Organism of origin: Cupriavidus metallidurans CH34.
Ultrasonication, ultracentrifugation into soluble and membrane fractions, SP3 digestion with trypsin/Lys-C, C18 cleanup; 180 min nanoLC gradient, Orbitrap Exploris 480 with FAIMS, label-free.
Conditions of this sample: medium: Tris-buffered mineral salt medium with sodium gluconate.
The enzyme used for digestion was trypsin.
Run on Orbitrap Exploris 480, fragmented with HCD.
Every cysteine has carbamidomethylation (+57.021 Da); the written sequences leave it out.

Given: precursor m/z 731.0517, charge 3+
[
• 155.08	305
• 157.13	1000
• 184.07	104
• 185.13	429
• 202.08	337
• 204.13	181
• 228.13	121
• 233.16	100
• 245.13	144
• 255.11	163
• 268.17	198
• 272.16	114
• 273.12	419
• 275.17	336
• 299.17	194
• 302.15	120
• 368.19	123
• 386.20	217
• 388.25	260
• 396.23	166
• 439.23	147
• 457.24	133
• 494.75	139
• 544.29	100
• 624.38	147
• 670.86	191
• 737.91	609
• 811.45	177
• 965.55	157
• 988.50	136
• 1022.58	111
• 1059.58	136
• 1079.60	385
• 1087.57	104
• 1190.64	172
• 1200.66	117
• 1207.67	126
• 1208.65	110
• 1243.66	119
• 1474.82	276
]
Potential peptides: {"QVEYFLAPPSPFVYLGHAR": "60%"}
Assignments:
1059.58 y9+
1243.66 y11+
670.86 y12++
228.13 b2+
Further peaks fit a co-eluting peptide: AINSAIFPGIQGGPLMHVIAGK, 3+, precursor 731.07. Ions: b2+ 185.13, y2+ 204.13, y3+ 275.17, b3+ 299.17, b4+ 386.20, y4+ 388.25, b5+ 457.24, y6+ 624.38, y9+ 965.55, y10+ 1022.58, y11+ 1079.60, y12+ 1207.67, y15+ 1474.82